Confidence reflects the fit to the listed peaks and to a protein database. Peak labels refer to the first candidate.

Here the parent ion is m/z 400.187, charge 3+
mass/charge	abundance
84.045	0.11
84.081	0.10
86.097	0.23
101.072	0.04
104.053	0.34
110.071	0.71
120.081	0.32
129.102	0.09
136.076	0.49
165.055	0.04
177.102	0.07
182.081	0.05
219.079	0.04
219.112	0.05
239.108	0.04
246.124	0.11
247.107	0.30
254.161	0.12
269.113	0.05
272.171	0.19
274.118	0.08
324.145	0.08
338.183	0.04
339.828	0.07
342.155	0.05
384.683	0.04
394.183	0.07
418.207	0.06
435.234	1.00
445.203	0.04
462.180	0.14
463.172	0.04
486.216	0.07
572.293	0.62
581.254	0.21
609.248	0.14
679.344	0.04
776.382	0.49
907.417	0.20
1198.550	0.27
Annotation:
182.08: y1 +Y
338.18: y2 +R
435.23: y3 +P
572.29: y4 +H
776.38: y6 +GF
907.42: y7 +M
418.21: y3-NH3
274.12: b2-H2O
462.18: b4-H2O
609.25: b5-H2O
101.07: a1
394.18: parent-H2O+++
1198.55: parent
254.16: internal-PR
342.16: internal-GFH
84.05: imm(Q-NH3)
104.05: imm(M)
110.07: imm(H)
120.08: imm(F)
136.08: imm(Y)
Call: QYMGFHPRY
Confidence: very strong, 99%
Modifications: none
Matched intensity: 74%
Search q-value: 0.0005
From protein: Protein GREB1 (GREB1, Q4ZG55)
Location: 1474-1482
Species: Homo sapiens
Precursor neutral mass: 1197.539 Da

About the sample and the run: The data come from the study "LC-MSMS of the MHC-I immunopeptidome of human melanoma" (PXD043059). Derived from Homo sapiens. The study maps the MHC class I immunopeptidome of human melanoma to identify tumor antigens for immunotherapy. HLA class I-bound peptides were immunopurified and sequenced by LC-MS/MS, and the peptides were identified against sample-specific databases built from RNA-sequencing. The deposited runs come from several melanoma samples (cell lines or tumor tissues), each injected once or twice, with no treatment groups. Conditions of this sample: extract: MHC class I immunoprecipitated peptides. No digest: the peptides were measured without adding a protease. Source instrument: orbitrap.